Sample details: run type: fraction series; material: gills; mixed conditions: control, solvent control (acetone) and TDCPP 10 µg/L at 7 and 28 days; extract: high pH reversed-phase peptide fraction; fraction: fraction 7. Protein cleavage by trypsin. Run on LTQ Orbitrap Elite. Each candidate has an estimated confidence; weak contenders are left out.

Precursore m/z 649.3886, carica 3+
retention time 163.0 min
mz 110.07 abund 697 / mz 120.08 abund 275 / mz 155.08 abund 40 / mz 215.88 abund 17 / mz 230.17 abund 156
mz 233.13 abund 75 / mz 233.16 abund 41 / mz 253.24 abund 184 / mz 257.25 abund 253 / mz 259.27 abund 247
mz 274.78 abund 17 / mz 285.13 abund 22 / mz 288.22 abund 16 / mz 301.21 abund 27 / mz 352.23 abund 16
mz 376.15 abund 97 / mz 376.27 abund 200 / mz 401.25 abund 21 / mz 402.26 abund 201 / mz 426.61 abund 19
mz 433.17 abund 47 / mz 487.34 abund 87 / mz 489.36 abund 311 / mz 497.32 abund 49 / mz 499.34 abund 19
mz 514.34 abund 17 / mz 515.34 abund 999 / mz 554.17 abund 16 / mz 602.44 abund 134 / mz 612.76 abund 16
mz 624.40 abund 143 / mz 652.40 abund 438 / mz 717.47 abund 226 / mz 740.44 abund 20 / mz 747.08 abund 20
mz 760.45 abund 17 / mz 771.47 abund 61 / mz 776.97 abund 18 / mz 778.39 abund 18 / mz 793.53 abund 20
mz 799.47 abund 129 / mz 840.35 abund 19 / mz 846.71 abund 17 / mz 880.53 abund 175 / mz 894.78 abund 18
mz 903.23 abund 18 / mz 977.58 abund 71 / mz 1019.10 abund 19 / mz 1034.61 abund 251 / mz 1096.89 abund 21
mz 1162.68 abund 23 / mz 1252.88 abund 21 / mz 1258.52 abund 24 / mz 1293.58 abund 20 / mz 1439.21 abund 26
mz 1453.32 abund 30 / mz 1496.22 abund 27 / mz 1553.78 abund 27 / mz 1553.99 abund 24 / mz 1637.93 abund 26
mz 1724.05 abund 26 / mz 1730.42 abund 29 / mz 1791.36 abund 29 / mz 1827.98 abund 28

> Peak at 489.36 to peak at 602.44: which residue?
They sit 113.08 apart, and that matches leucine or isoleucine (L/I) (residue mass 113.08).

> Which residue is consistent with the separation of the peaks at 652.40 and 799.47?
A gap of 147.07 fits phenylalanine (F), residue mass 147.07.

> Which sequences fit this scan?
1. (+229.16)-ATLHFIGPYDILK(+229.16)	99%

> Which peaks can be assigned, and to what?
110.07 is immonium H | 120.08 is immonium F | 155.08 is int(GP) | 230.17 is whole tag | 285.13 is int(HF) | 301.21 is b1 | 376.15 is int(PYD) | 376.27 is y1 | 402.26 is b2 | 433.17 is int(GPYD) | 487.34 is a3 | 489.36 is y2 | 497.32 is b3-H2O | 515.34 is b3 | 602.44 is y3 | 624.40 is a4 | 652.40 is b4 | 717.47 is y4 | 771.47 is a5 | 799.47 is b5 | 880.53 is y5 | 977.58 is y6 | 1034.61 is y7

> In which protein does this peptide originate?
Inosine triphosphate pyrophosphatase (MGAL_10B078439, A0A8B6HH69), residues 291 to 303 (not unique: other genes encoding it, 4).

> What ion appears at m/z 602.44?
The ion at m/z 602.44 is y3, corresponding to the last 3 residues (ILK), charge 1+.